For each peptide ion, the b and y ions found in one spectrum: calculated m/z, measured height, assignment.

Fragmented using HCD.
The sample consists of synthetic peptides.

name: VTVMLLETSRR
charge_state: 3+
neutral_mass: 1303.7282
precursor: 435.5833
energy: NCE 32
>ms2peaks
[175.1190,170] = y1
[201.1234,230] = b2
[260.1535,40] = y4 2+
[324.6748,20] = y5 2+
[381.2169,100] = y6 2+
[437.7589,260] = y7 2+
[503.2791,659] = y8 2+
[519.2997,60] = y4
[544.3163,20] = b5
[552.8134,999] = y9 2+
[603.3372,809] = y10 2+
[648.3423,60] = y5
[761.4265,70] = y6
[874.5105,50] = y7
[1005.5510,30] = y8

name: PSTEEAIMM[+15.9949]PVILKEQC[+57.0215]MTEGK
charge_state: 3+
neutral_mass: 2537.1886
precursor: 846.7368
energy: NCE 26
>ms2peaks
[147.1128,250] = y1
[185.0921,333] = b2
[204.1343,333] = y2
[286.1397,250] = b3
[415.1823,333] = b4
[544.2249,250] = b5
[615.2620,333] = b6
[728.3461,666] = b7
[766.8942,666] = y13 2+
[840.4119,666] = y14 2+
[859.3866,333] = b8
[905.9321,666] = y15 2+
[962.4742,999] = y16 2+
[982.3969,333] = y8
[997.9927,666] = y17 2+
[1006.4220,333] = b9
[1062.5140,666] = y18 2+
[1110.4918,333] = y9
[1127.0353,500] = y19 2+
[1177.5592,666] = y20 2+
[1196.5488,166] = b21 2+
[1221.0752,416] = y21 2+
[1223.5759,250] = y10
[1336.6599,500] = y11
[1532.7811,416] = y13

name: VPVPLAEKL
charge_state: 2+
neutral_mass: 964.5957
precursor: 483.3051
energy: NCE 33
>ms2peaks
[132.1019,20] = y1
[197.1284,709] = b2
[260.1969,100] = y2
[296.1969,80] = b3
[335.7103,360] = y6 2+
[389.2395,60] = y3
[433.7709,60] = y8 2+
[460.2766,140] = y4
[573.3607,70] = y5
[577.3708,10] = b6
[670.4134,999] = y6
[706.4134,20] = b7
[769.4818,130] = y7
[866.5346,90] = y8

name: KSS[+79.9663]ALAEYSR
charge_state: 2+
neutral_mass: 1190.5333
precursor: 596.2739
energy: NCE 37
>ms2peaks
[175.1190,310] = y1
[216.1343,200] = b2
[262.1510,90] = y2
[383.1326,10] = b3
[425.2143,410] = y3
[554.2569,260] = y4
[625.2940,759] = y5
[738.3781,519] = y6
[767.3335,10] = b7
[809.4152,999] = y7
[1063.4456,10] = y9

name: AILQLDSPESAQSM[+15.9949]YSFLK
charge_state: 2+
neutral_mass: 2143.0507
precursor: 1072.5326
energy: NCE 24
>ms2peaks
[147.1128,90] = y1
[185.1284,270] = b2
[260.1969,130] = y2
[298.2125,280] = b3
[407.2653,130] = y3
[426.2711,539] = b4
[494.2973,170] = y4
[539.3552,360] = b5
[654.3821,260] = b6
[657.3607,140] = y5
[702.3292,70] = y12 2+
[741.4141,400] = b7
[745.8452,40] = y13 2+
[804.3961,80] = y6
[838.4669,10] = b8
[859.9008,70] = y15 2+
[891.4280,230] = y7
[923.9300,220] = y16 2+
[967.5095,60] = b9
[980.4720,270] = y17 2+
[1019.4866,190] = y8
[1054.5415,60] = b10
[1090.5238,170] = y9
[1125.5786,60] = b11
[1177.5558,220] = y10
[1253.6372,50] = b12
[1306.5984,50] = y11
[1340.6692,90] = b13
[1403.6511,999] = y12
[1487.7046,20] = b14
[1490.6832,480] = y13
[1605.7101,569] = y14
[1650.7679,20] = b15
[1718.7942,270] = y15
[1737.8000,20] = b16
[1846.8528,40] = y16
[1884.8684,10] = b17

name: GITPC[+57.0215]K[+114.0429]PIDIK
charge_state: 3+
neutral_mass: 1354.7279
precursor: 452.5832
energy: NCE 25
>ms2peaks
[147.1128,130] = y1
[171.1128,280] = b2
[260.1969,430] = y2
[272.1605,140] = b3
[293.1840,70] = y5 2+
[375.2238,60] = y3
[386.1945,30] = b6 2+
[414.2529,70] = y6 2+
[494.2682,80] = y7 2+
[542.7946,849] = y8 2+
[585.3607,460] = y5
[593.3184,999] = y9 2+
[605.3184,20] = b10 2+
[827.4985,40] = y6
[987.5292,60] = y7